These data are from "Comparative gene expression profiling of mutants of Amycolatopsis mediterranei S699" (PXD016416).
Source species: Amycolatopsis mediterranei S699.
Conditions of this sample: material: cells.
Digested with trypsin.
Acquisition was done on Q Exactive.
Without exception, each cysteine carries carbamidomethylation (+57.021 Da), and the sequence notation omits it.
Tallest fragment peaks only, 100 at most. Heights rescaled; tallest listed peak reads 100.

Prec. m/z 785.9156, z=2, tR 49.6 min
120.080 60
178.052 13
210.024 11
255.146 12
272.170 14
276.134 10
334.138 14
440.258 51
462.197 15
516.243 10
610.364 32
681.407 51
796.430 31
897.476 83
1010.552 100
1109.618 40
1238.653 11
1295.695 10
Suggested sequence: GAFGEVLTDAGLPAPR
Certainty: 0.99
Modified residues: none
Intensity explained: 94%
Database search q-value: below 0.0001
Protein: Carbamoyl phosphate synthase large chain (carB, A0A9R0NVB2)
Residues: 682-697
Organism: Amycolatopsis mediterranei
Stretches of unproven order: G1-F3, G11-L12, P13-A14, P15-R16
Peak assignments:
120.08: imm(F)
255.15: y2-NH3
272.17: y2
276.13: b3
334.14: int FGE
440.26: y4
462.20: b5
610.36: y6
681.41: y7
796.43: y8
897.48: y9
1010.55: y10
1109.62: y11
1238.65: y12
1295.70: y13